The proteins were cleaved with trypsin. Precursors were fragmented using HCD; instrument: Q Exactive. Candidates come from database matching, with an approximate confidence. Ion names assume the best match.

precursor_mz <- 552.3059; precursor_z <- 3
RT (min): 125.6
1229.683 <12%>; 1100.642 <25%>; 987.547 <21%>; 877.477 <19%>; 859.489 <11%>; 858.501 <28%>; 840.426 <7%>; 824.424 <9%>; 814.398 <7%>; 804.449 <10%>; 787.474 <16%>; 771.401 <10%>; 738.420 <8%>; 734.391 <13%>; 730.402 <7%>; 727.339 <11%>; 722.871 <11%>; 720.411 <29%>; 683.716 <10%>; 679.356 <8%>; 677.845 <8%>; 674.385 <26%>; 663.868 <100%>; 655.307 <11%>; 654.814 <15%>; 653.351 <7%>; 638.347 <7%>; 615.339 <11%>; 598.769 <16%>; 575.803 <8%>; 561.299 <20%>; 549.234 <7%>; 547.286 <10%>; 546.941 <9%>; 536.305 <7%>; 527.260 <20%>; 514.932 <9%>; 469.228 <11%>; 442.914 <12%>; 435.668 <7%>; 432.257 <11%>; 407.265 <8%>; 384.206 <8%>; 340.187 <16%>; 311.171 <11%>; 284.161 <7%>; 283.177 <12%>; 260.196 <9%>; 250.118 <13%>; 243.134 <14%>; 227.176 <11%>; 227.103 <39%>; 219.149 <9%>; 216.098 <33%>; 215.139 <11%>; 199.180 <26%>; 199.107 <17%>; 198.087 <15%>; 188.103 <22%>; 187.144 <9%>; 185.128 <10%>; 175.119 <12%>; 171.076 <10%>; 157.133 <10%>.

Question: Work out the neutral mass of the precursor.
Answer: Neutral mass: 1653.896 Da; formula: (m/z − 1.00728) × 3.

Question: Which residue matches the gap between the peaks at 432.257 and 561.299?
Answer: Gap of 129.042 observed, consistent with residue mass 129.043 for glutamate (E).

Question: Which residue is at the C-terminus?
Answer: K = lysine.

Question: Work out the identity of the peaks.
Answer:
  432.26 y3 +ERK
  561.30 y4 +E
  674.39 y5 +L
  787.47 y6 +L
  858.50 y7 +A
  987.55 y8 +E
  1100.64 y9 +L
  1229.68 y10 +E
  615.34 y10²⁺
  663.87 y11²⁺ +P
  442.91 y11³⁺
  720.41 y12²⁺ +L
  216.10 b2 +NT
  198.09 b2-H2O
  311.17 b3-H2O
  188.10 a2
  157.13 internal-AL-CO
  185.13 internal-AL
  187.14 internal-TL-CO
  199.11 internal-PE-CO
  199.18 internal-LL-CO
  215.14 internal-TL
  227.10 internal-PE
  227.18 internal-LL
  243.13 internal-EL
  340.19 internal-LPE
  469.23 internal-PELE
  653.35 internal-PELEAL

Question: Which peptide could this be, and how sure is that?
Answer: NTLPELEALLEERK
Confidence: confident
Runners-up: none close
Another precursor seems to contribute: VFVHEDLYDEFIK [z=3] - y2 260.20, y3 407.27, y4 536.31, b6 727.34, y6 814.40, b7 840.43